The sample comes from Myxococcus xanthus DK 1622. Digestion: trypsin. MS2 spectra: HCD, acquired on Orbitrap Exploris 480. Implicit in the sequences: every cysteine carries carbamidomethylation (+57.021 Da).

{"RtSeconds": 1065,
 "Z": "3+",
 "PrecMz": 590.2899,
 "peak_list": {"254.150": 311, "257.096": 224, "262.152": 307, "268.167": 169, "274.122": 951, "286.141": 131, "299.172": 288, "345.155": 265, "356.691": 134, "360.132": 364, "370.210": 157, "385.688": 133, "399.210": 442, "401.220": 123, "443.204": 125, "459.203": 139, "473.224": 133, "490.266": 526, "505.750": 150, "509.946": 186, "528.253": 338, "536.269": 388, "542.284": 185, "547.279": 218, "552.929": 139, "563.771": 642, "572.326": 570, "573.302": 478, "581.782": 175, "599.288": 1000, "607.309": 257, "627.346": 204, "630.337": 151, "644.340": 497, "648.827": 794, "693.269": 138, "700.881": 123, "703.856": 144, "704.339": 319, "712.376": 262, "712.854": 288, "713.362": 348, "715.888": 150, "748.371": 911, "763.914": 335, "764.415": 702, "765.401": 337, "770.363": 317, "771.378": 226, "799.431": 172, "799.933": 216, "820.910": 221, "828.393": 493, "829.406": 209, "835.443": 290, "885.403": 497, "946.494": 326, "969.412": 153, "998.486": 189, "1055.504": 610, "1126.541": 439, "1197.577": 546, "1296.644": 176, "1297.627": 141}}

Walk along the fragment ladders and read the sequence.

Precursor neutral mass is 1767.848 Da (m/z 590.2899, charge state 3+).

y series, reading in from the C-terminus, initial value water plus a proton (19.018):
y2 262.152: +243.134 = a gap consistent with D + K, or R + S
y3 399.210: +137.058 = H
y4 536.269: +137.059 = H
y5 607.309: +71.040 = A
y6 770.363: +163.054 = Y
y7 885.403: +115.040 = D
y8 998.486: +113.083 = L/I
y9 1055.504: +57.018 = G
y10 1126.541: +71.037 = A
y11 1197.577: +71.036 = A
y12 1296.644: +99.067 = V
MH+ minus the last y ion: 472.21 = unidentified residues

Take a proton (1.007) as the start and read the b series from the N-terminus:
b2 274.122: +273.115 = a gap consistent with C(+57.02) + L/I, or S + W
b3 345.155: +71.033 = A
b4 473.224: +128.069 = Q
b(n) 771.378: +298.154 = unidentified residues

Sequence with mass gaps: <273.115>AQVAAGLDYAHH<243.134>. L is written for L/I.

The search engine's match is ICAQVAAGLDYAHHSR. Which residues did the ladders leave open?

273.115 = IC[Carbamidomethyl] (calculated 273.115)
243.134 = SR (calculated 243.133)
Calculated mass 1767.847 Da; observed 1767.848 Da.

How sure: 99%
Peak assignments:
y2	262.152
b2	274.122
int(GLD)	286.141
int(AQV)	299.172
b3	345.155
int(CAQ)	360.132
int(AQVA)	370.210
y6 2+	385.688
y3	399.210
y7 2+	443.204
int(CAQV)	459.203
b4	473.224
y9 2+	528.253
y4	536.269
y10 2+	563.771
y11 2+	599.288
y5	607.309
y12 2+	648.827
y13-H2O 2+	703.856
y13-NH3 2+	704.339
y13 2+	712.854
y13 2+ M+1	713.362
y14 2+	748.371
y6	770.363
b8	771.378
y15 2+	828.393
y7	885.403
y8	998.486
y9	1055.504
y10	1126.541
y11	1197.577
y12	1296.644